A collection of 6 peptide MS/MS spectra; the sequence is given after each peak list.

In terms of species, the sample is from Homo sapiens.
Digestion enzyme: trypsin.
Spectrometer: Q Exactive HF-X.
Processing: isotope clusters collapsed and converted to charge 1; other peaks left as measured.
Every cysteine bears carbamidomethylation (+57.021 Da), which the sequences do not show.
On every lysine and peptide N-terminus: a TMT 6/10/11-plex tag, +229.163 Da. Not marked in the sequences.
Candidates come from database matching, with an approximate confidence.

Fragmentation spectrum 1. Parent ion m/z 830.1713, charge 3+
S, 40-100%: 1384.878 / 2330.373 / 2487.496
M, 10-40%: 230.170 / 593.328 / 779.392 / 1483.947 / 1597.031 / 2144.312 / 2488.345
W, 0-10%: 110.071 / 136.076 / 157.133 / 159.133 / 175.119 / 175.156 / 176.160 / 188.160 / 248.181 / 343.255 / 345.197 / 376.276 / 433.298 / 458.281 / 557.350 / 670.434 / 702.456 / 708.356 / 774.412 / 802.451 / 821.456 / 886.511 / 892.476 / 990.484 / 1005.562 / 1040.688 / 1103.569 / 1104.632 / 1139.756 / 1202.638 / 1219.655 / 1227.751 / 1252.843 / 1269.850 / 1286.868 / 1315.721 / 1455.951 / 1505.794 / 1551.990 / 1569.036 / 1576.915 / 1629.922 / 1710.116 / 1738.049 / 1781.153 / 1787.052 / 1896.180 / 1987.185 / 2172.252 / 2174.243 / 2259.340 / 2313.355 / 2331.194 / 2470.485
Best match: DKPLKDVIIADCGK (prob. 99%)
What each peak is: 230.170 = tag ion, 345.197 = b1, 376.276 = y1, 433.298 = y2, 593.328 = y3, 702.456 = b2, 708.356 = y4, 779.392 = y5, 892.476 = y6, 1005.562 = y7, 1104.632 = y8, 1202.638 = y9-NH3, 1219.655 = y9, 1269.850 = b5, 1384.878 = b6, 1455.951 = a7, 1483.947 = b7, 1569.036 = a8, 1576.915 = y10, 1597.031 = b8, 1710.116 = b9, 1781.153 = b10, 1787.052 = y12, 1896.180 = b11, 2144.312 = y13

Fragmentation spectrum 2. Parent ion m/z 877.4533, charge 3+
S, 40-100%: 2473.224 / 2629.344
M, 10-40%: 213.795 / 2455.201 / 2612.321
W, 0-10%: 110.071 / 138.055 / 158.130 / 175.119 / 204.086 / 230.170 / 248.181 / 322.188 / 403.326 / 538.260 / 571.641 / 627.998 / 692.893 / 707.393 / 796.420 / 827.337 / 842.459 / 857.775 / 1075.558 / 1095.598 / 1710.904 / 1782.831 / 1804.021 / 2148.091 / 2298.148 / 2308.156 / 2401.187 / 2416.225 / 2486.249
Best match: SSSKPSNNAKDECSEFR (prob. 90%)
What each peak is: 175.119 = y1, 230.170 = tag ion, 322.188 = y2, 538.260 = y4, 827.337 = y6, 1782.831 = y13, 1804.021 = b11

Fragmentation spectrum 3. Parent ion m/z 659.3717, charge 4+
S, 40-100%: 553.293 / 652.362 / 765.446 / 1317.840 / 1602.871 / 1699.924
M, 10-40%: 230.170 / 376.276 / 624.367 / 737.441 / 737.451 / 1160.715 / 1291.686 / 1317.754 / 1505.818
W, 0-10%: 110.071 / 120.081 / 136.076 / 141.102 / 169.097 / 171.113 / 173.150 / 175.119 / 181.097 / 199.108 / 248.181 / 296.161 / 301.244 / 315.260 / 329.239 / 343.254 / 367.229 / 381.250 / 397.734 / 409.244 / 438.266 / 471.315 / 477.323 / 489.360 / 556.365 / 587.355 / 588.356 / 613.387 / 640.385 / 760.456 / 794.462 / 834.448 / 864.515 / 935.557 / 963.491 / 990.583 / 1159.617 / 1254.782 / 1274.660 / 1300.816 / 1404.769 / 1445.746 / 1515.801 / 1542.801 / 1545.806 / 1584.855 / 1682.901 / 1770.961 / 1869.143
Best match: HADVIVAPPTLPGRDEPYTK (prob. 99%)
What each peak is: 110.071 = immonium H, 136.076 = immonium Y, 141.102 = internal AP-CO, 169.097 = internal AP, 171.113 = internal VA, 181.097 = internal PT-H2O, 199.108 = internal PT, 230.170 = tag ion, 296.161 = internal PPT, 367.229 = b1, 376.276 = y1, 381.250 = internal IVAP, 409.244 = internal PPTL, 438.266 = b2, 477.323 = y2, 553.293 = b3, 624.367 = a4, 640.385 = y3, 652.362 = b4, 737.441 = y4, 737.451 = a5, 765.446 = b5, 864.515 = b6, 935.557 = b7, 963.491 = y6-H2O, 1274.660 = y9-NH3, 1291.686 = y9, 1404.769 = y10, 1505.818 = y11, 1584.855 = y12-H2O, 1602.871 = y12, 1682.901 = y13-NH3, 1699.924 = y13, 1770.961 = y14

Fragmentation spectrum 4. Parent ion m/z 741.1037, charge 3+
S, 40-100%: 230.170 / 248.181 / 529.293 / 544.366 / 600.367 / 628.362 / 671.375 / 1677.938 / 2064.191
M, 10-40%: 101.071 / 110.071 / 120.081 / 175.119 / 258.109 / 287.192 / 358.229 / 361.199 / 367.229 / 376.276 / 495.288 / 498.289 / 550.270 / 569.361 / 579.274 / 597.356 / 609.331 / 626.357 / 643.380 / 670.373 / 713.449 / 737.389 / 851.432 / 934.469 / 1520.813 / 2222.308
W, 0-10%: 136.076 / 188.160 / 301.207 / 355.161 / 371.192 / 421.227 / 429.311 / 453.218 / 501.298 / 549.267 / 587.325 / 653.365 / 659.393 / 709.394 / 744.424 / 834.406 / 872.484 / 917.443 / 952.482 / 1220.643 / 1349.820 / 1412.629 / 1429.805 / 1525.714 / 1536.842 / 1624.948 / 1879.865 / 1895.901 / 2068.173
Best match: GPNVFQGYLKDPAK (prob. 99%)
What each peak is: 101.071 = immonium Q, 120.081 = immonium F, 136.076 = immonium Y, 230.170 = tag ion, 287.192 = b1, 376.276 = y1, 498.289 = b3, 544.366 = y3, 569.361 = a4, 597.356 = b4, 659.393 = y4, 744.424 = b5, 872.484 = b6, 1349.820 = y8, 1624.948 = y10, 1677.938 = b11

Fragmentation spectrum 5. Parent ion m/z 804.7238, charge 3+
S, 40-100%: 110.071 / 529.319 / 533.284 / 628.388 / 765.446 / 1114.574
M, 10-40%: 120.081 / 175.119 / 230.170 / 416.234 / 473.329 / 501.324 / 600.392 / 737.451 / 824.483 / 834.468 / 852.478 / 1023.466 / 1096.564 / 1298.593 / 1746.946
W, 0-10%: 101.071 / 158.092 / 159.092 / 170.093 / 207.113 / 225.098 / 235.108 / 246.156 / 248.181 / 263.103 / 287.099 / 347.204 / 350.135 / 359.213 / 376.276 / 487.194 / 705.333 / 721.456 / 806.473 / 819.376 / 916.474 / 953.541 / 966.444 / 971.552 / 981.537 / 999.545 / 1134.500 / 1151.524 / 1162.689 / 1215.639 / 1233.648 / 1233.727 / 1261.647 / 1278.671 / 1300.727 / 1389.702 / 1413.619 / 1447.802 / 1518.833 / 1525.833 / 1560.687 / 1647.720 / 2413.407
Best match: EGLVHSFDFQGFNGDWTAR (prob. 99%)
What each peak is: 101.071 = immonium Q, 110.071 = immonium H, 120.081 = immonium F, 158.092 = y1-NH3, 159.092 = immonium W, 175.119 = y1, 207.113 = internal SF-CO, 225.098 = internal HS, 230.170 = tag ion, 235.108 = internal SF, 246.156 = y2, 263.103 = internal FD, 287.099 = internal NGD, 347.204 = y3, 350.135 = internal SFD, 359.213 = b1, 416.234 = b2, 487.194 = internal HSFD, 501.324 = a3, 529.319 = b3, 533.284 = y4, 600.392 = a4, 628.388 = b4, 705.333 = y6, 737.451 = a5, 765.446 = b5, 819.376 = y7, 824.483 = a6, 834.468 = b6-H2O, 852.478 = b6, 966.444 = y8, 971.552 = a7, 981.537 = b7-H2O, 999.545 = b7, 1023.466 = y9, 1096.564 = b8-H2O, 1114.574 = b8, 1134.500 = y10-NH3, 1151.524 = y10, 1233.648 = a9, 1261.647 = b9, 1298.593 = y11, 1389.702 = b10, 1413.619 = y12, 1560.687 = y13, 1647.720 = y14

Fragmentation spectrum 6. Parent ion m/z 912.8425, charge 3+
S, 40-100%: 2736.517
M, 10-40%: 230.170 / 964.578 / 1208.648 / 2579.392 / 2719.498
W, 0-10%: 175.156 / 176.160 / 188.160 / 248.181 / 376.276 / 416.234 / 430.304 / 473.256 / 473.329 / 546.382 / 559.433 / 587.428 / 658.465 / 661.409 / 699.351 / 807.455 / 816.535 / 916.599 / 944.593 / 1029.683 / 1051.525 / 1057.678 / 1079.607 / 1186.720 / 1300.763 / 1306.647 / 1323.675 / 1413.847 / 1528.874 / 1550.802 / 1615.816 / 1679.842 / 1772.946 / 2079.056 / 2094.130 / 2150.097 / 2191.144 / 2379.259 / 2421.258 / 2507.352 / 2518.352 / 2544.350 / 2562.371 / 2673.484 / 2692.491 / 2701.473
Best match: KAGTQIENIDEDFRDGLK (prob. 99%)
What each peak is: 230.170 = tag ion, 376.276 = y1, 546.382 = y3, 559.433 = a1, 587.428 = b1, 658.465 = b2, 661.409 = y4, 816.535 = b4, 916.599 = a5, 944.593 = b5, 964.578 = y6, 1029.683 = a6, 1057.678 = b6, 1079.607 = y7, 1186.720 = b7, 1208.648 = y8, 1300.763 = b8, 1306.647 = y9-NH3, 1323.675 = y9, 1413.847 = b9, 1528.874 = b10, 1550.802 = y11, 1679.842 = y12, 1772.946 = b12, 2079.056 = y16, 2150.097 = y17, 2191.144 = b15, 2736.517 = p